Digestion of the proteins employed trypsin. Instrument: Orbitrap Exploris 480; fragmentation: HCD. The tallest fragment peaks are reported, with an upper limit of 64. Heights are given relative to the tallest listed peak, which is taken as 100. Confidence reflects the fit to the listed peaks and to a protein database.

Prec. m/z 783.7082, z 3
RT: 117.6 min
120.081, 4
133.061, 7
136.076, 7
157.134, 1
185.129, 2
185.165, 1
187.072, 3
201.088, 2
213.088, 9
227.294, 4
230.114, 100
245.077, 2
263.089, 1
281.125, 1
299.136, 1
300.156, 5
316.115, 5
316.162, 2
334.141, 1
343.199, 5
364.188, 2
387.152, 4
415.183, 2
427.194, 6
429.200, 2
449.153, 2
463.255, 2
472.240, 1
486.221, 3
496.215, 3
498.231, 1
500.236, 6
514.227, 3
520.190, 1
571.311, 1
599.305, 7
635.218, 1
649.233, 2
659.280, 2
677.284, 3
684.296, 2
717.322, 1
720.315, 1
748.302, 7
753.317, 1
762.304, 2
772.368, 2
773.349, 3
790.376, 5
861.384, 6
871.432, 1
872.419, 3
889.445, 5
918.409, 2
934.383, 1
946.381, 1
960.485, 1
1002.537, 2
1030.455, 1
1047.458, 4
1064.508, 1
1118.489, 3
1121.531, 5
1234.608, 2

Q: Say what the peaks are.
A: y1+ +N 133.06, y2+ +P 230.11, y3+ +I 343.20, b2+ +LA 185.13, b3+ +D 300.16, b4+ +E 429.20, b5+ +A 500.24, b6+ +V 599.31, b7+ +C(+45.99) 748.30, b8+ +I 861.38, b9+ +G 918.41, b10+ +E 1047.46, b11+ +A 1118.49, y2-NH3+ 213.09, a2+ 157.13, a5+ 472.24, a6+ 571.31, AD internal 187.07, EA internal 201.09, DE internal 245.08, C(+45.99)I internal 263.09, PSN-H2O internal 281.13, PSN internal 299.14, ADE internal 316.12, SYL internal 364.19, ADEA internal 387.15, DEAV internal 415.18, PSNQ internal 427.19, EAVC(+45.99) internal 449.15, SYLV internal 463.26, PSNQS internal 514.23, imm. Y 136.08

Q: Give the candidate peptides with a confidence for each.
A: LADEAVC(+45.99)IGEAPSNQSYLVIPN - near certain, 99%

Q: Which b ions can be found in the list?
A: b2, b3, b4, b5, b6, b7, b8, b9, b10 and b11.